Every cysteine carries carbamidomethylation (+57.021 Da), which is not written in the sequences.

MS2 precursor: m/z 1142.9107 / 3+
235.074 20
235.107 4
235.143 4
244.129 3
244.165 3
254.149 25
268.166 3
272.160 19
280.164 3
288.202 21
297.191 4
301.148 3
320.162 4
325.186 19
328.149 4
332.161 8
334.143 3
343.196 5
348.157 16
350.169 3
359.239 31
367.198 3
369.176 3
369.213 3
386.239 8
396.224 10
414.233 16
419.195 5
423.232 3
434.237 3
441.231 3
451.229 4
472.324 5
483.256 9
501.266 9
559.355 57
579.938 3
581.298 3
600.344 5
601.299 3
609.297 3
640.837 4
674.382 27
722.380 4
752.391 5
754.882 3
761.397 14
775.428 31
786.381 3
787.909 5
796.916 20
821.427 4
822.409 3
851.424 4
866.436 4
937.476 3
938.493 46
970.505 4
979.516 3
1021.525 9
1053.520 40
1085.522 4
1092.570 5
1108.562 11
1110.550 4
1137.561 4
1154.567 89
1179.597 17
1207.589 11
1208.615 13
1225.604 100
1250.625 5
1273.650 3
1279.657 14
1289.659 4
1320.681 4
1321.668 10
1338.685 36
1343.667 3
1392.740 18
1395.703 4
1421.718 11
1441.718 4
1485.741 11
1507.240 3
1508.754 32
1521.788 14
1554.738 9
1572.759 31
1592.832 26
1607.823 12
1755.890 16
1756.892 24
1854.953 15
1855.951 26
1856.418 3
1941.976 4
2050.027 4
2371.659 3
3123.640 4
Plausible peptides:
  GLTAASGIDALTHALEAYVSM[+15.9949]LATDYTDSLALR, probability 99%
Calculated monoisotopic mass: 3425.7025 Da | Precursor mass error: +2.3 ppm | Backbone bonds with an ion: 23 of 32 | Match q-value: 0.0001 | Protein match: Aldehyde-alcohol dehydrogenase (Cthe_0423, A3DCI2) | Location: 652-684 | Taxon: Acetivibrio thermocellus | Neutral mass: 3425.710 Da
Peaks accounted for:
288.202,y2
359.239,y3
472.324,y4
559.355,y5
674.382,y6
775.428,y7
938.493,y8
1053.520,y9
1154.567,y10
1225.604,y11
1338.685,y12
1572.759,y14
1507.240,y28 2+
272.160,b3
343.196,b4
414.233,b5
501.266,b6
1208.615,b13
1279.657,b14
1392.740,b15
1521.788,b16
761.397,b16 2+
1592.832,b17
796.916,b17 2+
1755.890,b18
1854.953,b19
1941.976,b20
1207.589,y11-H2O
1320.681,y12-H2O
1321.668,y12-NH3
1421.718,y13-CH4SO
1508.754,y14-CH4SO
1554.738,y14-H2O
1607.823,y15-CH4SO
254.149,b3-H2O
325.186,b4-H2O
396.224,b5-H2O
483.256,b6-H2O
752.391,b16-H2O 2+
787.909,b17-H2O 2+
244.165,a3
386.239,a5
235.074,internal-SM[+15.9949]
235.107,internal-AY
244.129,internal-TAA
332.161,internal-M[+15.9949]LA
334.143,internal-VSM[+15.9949]
348.157,internal-SM[+15.9949]L
350.169,internal-YVS
419.195,internal-SM[+15.9949]LA
423.232,internal-ALTH
451.229,internal-HALE
1756.892,b18 M+1
1855.951,b19 M+1

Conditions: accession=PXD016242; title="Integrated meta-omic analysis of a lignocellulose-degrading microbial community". Protease for the digest: trypsin. The spectra come from Q Exactive, and fragmentation was by HCD.